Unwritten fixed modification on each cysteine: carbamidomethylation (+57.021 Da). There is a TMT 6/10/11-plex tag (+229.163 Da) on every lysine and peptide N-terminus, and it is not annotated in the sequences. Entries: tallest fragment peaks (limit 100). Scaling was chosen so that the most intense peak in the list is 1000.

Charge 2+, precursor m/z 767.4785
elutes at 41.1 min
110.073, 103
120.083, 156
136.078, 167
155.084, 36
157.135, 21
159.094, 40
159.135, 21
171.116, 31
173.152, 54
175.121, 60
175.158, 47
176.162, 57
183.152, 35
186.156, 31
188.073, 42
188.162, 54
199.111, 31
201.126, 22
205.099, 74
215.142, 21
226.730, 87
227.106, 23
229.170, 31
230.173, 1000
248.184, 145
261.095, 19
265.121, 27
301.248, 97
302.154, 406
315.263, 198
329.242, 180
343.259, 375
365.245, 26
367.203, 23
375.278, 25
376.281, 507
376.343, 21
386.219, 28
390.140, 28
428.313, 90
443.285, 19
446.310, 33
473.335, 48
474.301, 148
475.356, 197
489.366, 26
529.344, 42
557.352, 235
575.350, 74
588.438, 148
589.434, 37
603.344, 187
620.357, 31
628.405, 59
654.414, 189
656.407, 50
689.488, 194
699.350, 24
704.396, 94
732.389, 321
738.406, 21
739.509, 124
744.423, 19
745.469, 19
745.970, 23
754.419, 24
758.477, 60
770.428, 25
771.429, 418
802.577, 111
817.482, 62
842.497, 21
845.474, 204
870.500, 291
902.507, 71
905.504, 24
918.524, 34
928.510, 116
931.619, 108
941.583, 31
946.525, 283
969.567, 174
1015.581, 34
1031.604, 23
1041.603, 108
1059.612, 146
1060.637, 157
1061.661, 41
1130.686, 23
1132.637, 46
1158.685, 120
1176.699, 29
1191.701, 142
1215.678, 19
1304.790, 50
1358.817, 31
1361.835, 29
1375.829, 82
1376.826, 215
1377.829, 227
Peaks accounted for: 376.281 y1 +K | 475.356 y2 +V | 588.438 y3 +L | 689.488 y4 +T | 802.577 y5 +L | 931.619 y6 +E | 1191.701 y8 +ME | 343.259 b1 +L | 474.301 b2 +M | 603.344 b3 +E | 732.389 b4 +E | 845.474 b5 +L | 946.525 b6 +T | 1059.612 b7 +L | 1158.685 b8 +V | 928.510 b6-H2O | 1041.603 b7-H2O | 315.263 a1 | 446.310 a2 | 575.350 a3 | 704.396 a4 | 817.482 a5 | 918.524 a6 | 1031.604 a7 | 1130.686 a8 | 758.477 parent-H2O++ | 390.140 internal MEE | 230.173 whole tag | 589.434 y3 iso1
Candidate sequences:
* LMEELTLVK, confident, 99%
Precursor error: +11.1 ppm
Order taken from the database: none

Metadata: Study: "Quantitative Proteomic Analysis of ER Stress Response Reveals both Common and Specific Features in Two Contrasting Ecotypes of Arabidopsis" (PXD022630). The analysed material came from Arabidopsis thaliana. The sample: material: whole seedlings. The digesting enzyme was trypsin. The measurements used Q Exactive as the mass spectrometer and HCD for fragmentation.